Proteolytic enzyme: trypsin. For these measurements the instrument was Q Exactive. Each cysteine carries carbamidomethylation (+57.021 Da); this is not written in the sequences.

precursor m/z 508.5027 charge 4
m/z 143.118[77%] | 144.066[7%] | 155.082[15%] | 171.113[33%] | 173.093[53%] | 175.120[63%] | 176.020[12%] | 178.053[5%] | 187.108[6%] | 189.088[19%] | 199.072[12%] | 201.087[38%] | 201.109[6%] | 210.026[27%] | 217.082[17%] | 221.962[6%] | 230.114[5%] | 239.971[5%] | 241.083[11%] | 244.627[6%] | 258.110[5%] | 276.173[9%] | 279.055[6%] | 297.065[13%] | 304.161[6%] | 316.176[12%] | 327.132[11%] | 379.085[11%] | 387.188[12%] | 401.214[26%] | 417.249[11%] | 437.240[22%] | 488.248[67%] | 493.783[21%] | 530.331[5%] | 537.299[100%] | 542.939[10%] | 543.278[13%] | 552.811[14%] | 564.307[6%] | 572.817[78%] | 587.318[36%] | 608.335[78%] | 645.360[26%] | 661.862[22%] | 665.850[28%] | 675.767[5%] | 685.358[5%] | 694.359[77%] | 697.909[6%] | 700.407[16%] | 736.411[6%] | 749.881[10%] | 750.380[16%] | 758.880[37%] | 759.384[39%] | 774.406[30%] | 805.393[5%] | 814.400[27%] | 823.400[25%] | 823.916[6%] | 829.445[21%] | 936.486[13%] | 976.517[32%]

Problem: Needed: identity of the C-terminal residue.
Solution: Arginine, i.e. R.

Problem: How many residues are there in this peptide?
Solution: 18 residues.

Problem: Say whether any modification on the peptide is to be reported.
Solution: Negative.

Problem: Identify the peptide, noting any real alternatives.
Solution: AVDTQEGDAASLLEHYRR (near certain)

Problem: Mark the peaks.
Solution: 175.120 -> y1; 316.176 -> y4++; 437.240 -> y6++; 493.783 -> y7++; 537.299 -> y8++; 572.817 -> y9++; 608.335 -> y10++; 665.850 -> y11++; 694.359 -> y12++; 758.880 -> y13++; 171.113 -> b2; 387.188 -> b4; 564.307 -> y9-NH3++; 685.358 -> y12-H2O++; 749.881 -> y13-H2O++; 814.400 -> y14-NH3++; 143.118 -> a2; 189.088 -> int(DT-CO); 199.072 -> int(DT-H2O); 217.082 -> int(DT); 230.114 -> int(TQ); 258.110 -> int(QE); 750.380 -> y13-H2O++ 13C; 759.384 -> y13++ 13C

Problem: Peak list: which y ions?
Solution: y1, y4, y6, y7, y8, y9, y10, y11, y12 and y13.

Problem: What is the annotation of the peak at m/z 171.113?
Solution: mz=171.113; ion=b2; description=the first 2 residues (AV), charge 1+

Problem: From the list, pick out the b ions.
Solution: b2 and b4.

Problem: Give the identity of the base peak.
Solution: That peak, m/z 537.299, is y8++: the last 8 residues (SLLEHYRR), charge 2+.